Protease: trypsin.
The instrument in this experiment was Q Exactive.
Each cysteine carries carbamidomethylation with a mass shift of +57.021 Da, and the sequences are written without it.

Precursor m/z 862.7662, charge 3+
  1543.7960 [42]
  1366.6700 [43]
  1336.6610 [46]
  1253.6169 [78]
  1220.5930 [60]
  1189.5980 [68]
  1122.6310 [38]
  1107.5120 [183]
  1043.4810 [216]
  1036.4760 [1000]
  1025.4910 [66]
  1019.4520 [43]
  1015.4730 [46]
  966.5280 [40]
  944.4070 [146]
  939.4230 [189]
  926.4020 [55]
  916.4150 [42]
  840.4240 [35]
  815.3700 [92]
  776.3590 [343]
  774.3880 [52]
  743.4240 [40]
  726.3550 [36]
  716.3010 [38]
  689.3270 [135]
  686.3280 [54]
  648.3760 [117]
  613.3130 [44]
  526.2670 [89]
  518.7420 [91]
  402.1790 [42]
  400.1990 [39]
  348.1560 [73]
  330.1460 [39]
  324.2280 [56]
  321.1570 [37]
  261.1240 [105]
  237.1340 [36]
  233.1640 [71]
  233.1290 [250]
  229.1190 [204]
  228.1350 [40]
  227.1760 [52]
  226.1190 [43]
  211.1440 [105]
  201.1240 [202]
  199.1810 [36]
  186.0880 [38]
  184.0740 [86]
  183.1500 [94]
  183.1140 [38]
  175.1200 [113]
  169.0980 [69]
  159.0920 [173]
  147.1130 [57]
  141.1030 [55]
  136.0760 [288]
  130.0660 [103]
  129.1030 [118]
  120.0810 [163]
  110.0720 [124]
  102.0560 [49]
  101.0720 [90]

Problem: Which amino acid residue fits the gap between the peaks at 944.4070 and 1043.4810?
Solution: The difference is 99.0740, which corresponds to valine (V), residue mass 99.0684.

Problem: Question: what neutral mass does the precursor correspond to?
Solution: Multiplying (m/z − 1.00728) by 3 gives a neutral mass of 2585.277 Da.

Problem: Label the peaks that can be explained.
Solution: 175.1200 -> y1 +R; 526.2670 -> y4 +STY; 689.3270 -> y5 +Y; 776.3590 -> y6 +S; 939.4230 -> y7 +Y; 1036.4760 -> y8 +P; 518.7420 -> y8 2+; 1107.5120 -> y9 +A; 1220.5930 -> y10 +L; 229.1190 -> b2 +VE; 944.4070 -> b8; 1043.4810 -> b9 +V; 1253.6169 -> b11 +PL; 321.1570 -> y2-NH3; 1019.4520 -> y8-NH3; 926.4020 -> b8-H2O; 201.1240 -> a2; 916.4150 -> a8; 141.1030 -> internal-AP-CO; 169.0980 -> internal-AP; 183.1500 -> internal-PL-CO; 186.0880 -> internal-GQ; 199.1810 -> internal-LL-CO; 211.1440 -> internal-PL; 227.1760 -> internal-LL; 233.1290 -> internal-PY-CO; 237.1340 -> internal-HV; 261.1240 -> internal-PY; 324.2280 -> internal-PLL; 330.1460 -> internal-PYS-H2O; 348.1560 -> internal-PYS; 400.1990 -> internal-YHV; 402.1790 -> internal-TYH; 101.0720 -> Q immonium; 102.0560 -> E immonium; 110.0720 -> H immonium; 136.0760 -> Y immonium

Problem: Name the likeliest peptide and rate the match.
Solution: VEEGQTYHVPLLLAPYSYSTYR
Confidence in the match: very high, 99%
Close rivals: nothing close

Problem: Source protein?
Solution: 5-hydroxyisourate hydrolase (NCU01428, V5ILW6), residues 115 to 136.

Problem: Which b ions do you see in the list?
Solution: b2, b8, b9 and b11.

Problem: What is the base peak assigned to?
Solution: For m/z 1036.4760, the assignment is y8: the last 8 residues (PYSYSTYR), charge 1+.

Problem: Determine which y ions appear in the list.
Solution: y1, y4, y5, y6, y7, y8, y9 and y10.